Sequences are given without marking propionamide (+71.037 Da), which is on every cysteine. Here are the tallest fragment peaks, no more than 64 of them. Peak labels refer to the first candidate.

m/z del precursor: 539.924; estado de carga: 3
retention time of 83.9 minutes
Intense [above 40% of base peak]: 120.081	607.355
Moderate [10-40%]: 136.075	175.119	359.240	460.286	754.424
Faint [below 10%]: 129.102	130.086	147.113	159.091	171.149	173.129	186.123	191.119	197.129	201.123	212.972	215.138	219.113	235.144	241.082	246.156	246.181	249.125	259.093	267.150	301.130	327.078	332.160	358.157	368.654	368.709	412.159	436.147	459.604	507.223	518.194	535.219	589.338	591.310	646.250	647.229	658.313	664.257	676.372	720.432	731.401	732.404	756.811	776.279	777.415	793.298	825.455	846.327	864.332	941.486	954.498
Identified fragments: 175.119 -> y1 +R, 246.156 -> y2 +A, 359.240 -> y3 +L, 460.286 -> y4 +T, 607.355 -> y5 +F, 754.424 -> y6 +F, 825.455 -> y7 +A, 954.498 -> y8 +E, 436.147 -> b4, 535.219 -> b5 +V, 664.257 -> b6 +E, 793.298 -> b7 +E, 864.332 -> b8 +A, 589.338 -> y5-H2O, 368.709 -> y6-H2O^2, 518.194 -> b5-NH3, 646.250 -> b6-H2O, 647.229 -> b6-NH3, 776.279 -> b7-NH3, 846.327 -> b8-H2O, 507.223 -> a5, 191.119 -> int. AF-CO, 197.129 -> int. TL-H2O, 215.138 -> int. TL, 219.113 -> int. AF, 241.082 -> int. EE-H2O, 249.125 -> int. FT, 259.093 -> int. EE, 358.157 -> int. VEE, 120.081 -> immonium F
First choice: SSM[Oxidation]NVEEAFFTLAR (near certain)
Modified residues: oxidation on M3 | Elemental formula: C70H108N18O24S | Monoisotopic mass: 1616.7505 Da | Intensity explained: 72% | Bond coverage: 10 of 13 | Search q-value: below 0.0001 | Taxon: Bos taurus

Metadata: The biological source of the sample is Bos taurus. Recorded for this sample: strain: German Holstein; material: kidney cortex and medulla; medium: total mixed ration, 15% crude protein. The enzyme used for digestion was trypsin. Mass spectrometer: Q Exactive HF.